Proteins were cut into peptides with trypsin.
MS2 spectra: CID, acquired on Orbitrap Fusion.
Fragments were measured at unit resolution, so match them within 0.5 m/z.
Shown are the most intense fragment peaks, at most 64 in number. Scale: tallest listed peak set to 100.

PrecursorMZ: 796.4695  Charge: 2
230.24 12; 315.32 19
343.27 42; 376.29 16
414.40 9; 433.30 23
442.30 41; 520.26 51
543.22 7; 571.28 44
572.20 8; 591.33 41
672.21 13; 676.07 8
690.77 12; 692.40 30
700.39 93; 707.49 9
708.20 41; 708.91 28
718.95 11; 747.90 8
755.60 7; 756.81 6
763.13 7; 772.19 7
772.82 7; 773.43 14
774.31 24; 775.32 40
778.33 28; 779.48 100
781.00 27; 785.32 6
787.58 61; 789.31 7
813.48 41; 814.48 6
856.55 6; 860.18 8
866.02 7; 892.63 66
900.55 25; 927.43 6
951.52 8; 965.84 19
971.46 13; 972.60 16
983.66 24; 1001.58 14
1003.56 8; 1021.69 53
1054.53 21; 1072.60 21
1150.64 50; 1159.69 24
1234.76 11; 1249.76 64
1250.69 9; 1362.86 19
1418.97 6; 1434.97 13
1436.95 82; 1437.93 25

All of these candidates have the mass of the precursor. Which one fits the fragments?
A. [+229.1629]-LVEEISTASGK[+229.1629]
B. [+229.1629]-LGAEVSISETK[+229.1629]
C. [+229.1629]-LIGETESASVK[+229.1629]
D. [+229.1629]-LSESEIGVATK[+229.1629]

The answer is A.

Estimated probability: 99%
Peak annotations: 315.32 [a1], 343.27 [b1], 376.29 [y1], 414.40 [a2], 433.30 [y2], 442.30 [b2], 520.26 [y3], 571.28 [b3], 572.20 [b3 isotope], 591.33 [y4], 692.40 [y5], 700.39 [b4], 779.48 [y6], 787.58 [precursor-18^2+], 813.48 [b5], 814.48 [b5 isotope], 892.63 [y7], 900.55 [b6], 983.66 [b7-18], 1001.58 [b7], 1003.56 [y8-18], 1021.69 [y8], 1054.53 [b8-18], 1072.60 [b8], 1150.64 [y9], 1159.69 [b9], 1249.76 [y10], 1250.69 [y10 isotope]